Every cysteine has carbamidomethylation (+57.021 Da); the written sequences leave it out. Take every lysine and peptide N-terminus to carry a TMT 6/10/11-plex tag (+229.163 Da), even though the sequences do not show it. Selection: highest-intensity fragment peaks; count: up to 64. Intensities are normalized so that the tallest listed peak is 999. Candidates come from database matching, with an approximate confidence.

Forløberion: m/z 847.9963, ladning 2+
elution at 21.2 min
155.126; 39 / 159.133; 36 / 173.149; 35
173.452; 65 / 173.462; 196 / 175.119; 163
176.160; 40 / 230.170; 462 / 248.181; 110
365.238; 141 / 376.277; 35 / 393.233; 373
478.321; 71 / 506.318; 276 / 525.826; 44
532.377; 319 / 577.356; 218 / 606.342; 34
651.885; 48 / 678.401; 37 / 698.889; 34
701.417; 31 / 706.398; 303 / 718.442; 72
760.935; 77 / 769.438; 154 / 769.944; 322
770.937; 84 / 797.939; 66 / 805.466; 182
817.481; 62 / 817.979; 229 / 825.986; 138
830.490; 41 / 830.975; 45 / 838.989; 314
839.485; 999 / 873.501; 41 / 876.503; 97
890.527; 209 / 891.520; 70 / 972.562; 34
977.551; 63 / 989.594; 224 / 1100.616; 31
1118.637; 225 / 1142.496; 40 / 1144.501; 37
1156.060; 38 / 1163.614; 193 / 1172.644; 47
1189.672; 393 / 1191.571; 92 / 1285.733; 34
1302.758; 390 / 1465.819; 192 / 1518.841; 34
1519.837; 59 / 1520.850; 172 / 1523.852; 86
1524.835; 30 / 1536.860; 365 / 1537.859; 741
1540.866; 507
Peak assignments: 175.119 y1 +R | 532.377 y2 +K | 718.442 y4 +GE | 890.527 y6 +AT | 989.594 y7 +V | 1118.637 y8 +E | 1189.672 y9 +A | 1302.758 y10 +L | 651.885 y10(2+) | 393.233 b1 +Y | 506.318 b2 +L | 577.356 b3 +A | 706.398 b4 +E | 805.466 b5 +V | 876.503 b6 +A | 977.551 b7 +T | 1163.614 b9 +GE | 760.935 b10(2+) +K | 701.417 y4-NH3 | 873.501 y6-NH3 | 972.562 y7-NH3 | 1100.616 y8-H2O | 1172.644 y9-NH3 | 1285.733 y10-NH3 | 365.238 a1 | 478.321 a2 | 678.401 a4 | 838.989 precursor-H2O(2+) | 839.485 precursor-NH3(2+) | 230.170 whole tag
Assignment: YLAEVATGEKR
Estimated confidence: 0.99
Also possible: none
Mods: only the fixed ones
Formula: C70[13C]8H129N17[15N]2O22
Precursor mass error: +0.7 ppm
Bonds covered: 9 of 10
From protein: 14-3-3 protein gamma (YWHAG, P61981)
Precursor neutral mass: 1693.978 Da
Order taken from the database: G8-E9

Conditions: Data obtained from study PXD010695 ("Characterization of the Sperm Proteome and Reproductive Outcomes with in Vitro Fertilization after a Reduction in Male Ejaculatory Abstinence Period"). In terms of species, the sample is from Homo sapiens. The study asks why semen from a short ejaculatory abstinence gives better sperm quality and IVF outcomes. Normal men gave a semen sample after 3–7 days of abstinence and a second one after 1–3 hours, and sperm proteomes and protein lysine modifications were compared between the two abstinence periods. Sample details: material: sperm from semen; clinical group: normal. Proteolysis: trypsin. MS/MS on Orbitrap Fusion, fragmentation by HCD.